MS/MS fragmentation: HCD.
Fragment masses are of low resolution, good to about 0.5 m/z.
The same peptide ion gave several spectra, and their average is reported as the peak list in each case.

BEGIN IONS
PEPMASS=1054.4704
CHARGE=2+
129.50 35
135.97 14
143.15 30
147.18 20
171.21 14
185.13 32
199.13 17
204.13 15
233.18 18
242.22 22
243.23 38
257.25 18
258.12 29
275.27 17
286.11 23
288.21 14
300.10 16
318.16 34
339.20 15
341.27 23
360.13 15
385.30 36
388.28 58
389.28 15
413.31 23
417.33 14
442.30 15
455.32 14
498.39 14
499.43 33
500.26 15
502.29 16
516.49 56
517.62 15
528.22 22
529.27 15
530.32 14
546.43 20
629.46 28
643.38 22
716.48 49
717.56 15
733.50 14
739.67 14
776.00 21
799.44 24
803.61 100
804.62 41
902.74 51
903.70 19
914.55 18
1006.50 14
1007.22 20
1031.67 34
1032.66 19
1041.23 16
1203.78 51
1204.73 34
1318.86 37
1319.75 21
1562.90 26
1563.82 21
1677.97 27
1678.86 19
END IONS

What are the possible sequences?
EMGLDDEDGDEVSSLQLQK
Certainty: confident
Alternatives: n/a

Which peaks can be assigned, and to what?
y(1) +K 147.18, y(2) +Q 275.27, y(3) +L 388.28, y(4) +Q 516.49, y(5) +L 629.46, y(6) +S 716.48, y(7) +S 803.61, y(8) +V 902.74, y(9) +E 1031.67, y(11) +GD 1203.78, y(12) +D 1318.86, y(14) +DE 1562.90, y(15) +D 1677.97, b(3) +EMG 318.16, b(5) +LD 546.43, y(2)-H2O 257.25, y(4)-H2O 498.39, y(4)-NH3 499.43, b(2)-H2O 243.23, b(3)-H2O 300.10, b(4)-H2O 413.31, b(5)-H2O 528.22, b(6)-H2O 643.38, a(2) 233.18, y(3) iso1 389.28, y(4) iso1 517.62, y(6) iso1 717.56, y(7) iso1 804.62, y(8) iso1 903.70, y(9) iso1 1032.66, y(11) iso1 1204.73, y(12) iso1 1319.75, y(14) iso1 1563.82, y(15) iso1 1678.86

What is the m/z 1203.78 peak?
That's y(11) at m/z 1203.78, in other words the last 11 residues (GDEVSSLQLQK), charge 1+.

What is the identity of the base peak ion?
m/z 803.61 is labelled y(7), which refers to the last 7 residues (SSLQLQK), charge 1+.